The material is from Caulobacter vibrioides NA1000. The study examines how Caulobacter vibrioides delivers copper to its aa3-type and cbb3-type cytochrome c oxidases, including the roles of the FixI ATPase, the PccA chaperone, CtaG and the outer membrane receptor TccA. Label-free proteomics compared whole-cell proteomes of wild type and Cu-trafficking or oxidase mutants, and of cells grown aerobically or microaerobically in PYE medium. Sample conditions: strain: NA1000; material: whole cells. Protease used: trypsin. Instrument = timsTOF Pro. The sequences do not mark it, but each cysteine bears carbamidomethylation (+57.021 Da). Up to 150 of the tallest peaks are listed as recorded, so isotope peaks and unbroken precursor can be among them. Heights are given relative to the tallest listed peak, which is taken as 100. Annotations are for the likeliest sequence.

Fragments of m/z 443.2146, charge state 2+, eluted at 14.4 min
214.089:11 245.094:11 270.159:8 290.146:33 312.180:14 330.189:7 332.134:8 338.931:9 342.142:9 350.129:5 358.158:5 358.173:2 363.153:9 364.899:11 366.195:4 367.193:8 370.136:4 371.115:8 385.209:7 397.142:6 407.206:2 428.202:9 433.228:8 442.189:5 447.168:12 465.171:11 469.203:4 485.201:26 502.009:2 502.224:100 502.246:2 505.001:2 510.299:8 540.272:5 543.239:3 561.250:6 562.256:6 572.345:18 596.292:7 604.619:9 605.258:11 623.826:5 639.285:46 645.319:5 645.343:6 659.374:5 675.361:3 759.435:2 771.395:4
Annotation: y2 +DR 290.146, y4 +PD 502.224, y5 +H 639.285, b5 596.292, y4-NH3 485.201, b3-H2O 366.195, HPDD internal 465.171
Rank 1: FVHPDDR
Match confidence: highly likely, 90%
Molecular formula: C39H56N12O12
Protein: histidine kinase (CCNA_02967, A0A0H3CBZ2)
Organism: Caulobacter vibrioides
Measured neutral mass: 884.415 Da
Residues the ladder does not order: F1-V2, P4-D5, D6-R7